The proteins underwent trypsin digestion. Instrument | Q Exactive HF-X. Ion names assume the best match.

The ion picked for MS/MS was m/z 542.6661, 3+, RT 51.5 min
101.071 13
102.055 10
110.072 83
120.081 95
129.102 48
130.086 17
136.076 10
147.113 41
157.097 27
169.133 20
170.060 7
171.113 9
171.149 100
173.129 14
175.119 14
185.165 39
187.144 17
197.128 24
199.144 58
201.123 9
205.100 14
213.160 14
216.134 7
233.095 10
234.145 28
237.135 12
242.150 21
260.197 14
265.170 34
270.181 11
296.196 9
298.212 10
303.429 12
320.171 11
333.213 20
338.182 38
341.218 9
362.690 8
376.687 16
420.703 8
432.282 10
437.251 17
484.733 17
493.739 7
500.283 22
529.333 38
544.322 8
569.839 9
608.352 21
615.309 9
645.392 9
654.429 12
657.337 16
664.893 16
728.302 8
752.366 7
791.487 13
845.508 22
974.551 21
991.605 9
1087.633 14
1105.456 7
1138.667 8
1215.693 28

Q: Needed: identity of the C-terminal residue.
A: Lysine, written K.

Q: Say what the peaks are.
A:
mz,ion
147.11,y(1)
260.20,y(2)
645.39,y(5)
845.51,y(7)
974.55,y(8)
1087.63,y(9)
544.32,y(9)^2+
1215.69,y(11)
608.35,y(11)^2+
664.89,y(12)^2+
199.14,b(2)
298.21,b(3)
129.10,y(1)-H2O
130.09,y(1)-NH3
171.15,a(2)
242.15,internal IGA
270.18,internal VIG
341.22,internal VIGA
101.07,imm. Q
102.06,imm. E

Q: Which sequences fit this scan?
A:
#1 VVVIGALETVQKELK: almost certain
Looks chimeric with: SLHVLDTFDGHFDGVPVVSK (4+, m/z 543.03): b(2) 201.12, y(2) 234.15, y(3) 333.21, b(3) 338.18, y(4) 432.28, b(4) 437.25, y(5) 529.33